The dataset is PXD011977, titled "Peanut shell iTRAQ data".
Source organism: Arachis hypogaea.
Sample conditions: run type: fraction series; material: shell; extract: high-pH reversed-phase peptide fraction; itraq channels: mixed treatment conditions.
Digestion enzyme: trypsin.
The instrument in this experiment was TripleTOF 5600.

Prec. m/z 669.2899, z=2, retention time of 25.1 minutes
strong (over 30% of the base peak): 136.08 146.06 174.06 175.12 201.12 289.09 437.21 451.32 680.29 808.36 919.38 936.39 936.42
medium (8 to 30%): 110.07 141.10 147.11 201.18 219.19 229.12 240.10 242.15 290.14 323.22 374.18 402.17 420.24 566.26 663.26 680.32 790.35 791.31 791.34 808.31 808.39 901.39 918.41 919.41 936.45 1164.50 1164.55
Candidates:
1) [+42.0106]-MDLQQNEFDR, very strong, 99%
Mods: acetylation on the N-terminus; Molecular formula: C55H84N16O21S; Mass error: -4.9 ppm; Matched intensity: 58%; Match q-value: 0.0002; Protein match: Mitochondrial import receptor subunit TOM20 (Ahy_B10g106081, A0A444X9R9); Organism: Arachis hypogaea; Precursor neutral mass: 1336.565 Da
Fragment matches: a1 = 146.06, b1 = 174.06, y1 = 175.12, b2 = 289.09, y2 = 290.14, a3 = 374.18, b3 = 402.17, y3 = 437.21, y4 = 566.26, y5 = 680.29, y6-H2O = 790.35, y6-NH3 = 791.34, y6 = 808.36, y7-H2O = 918.41, y7-NH3 = 919.38, y7 = 936.42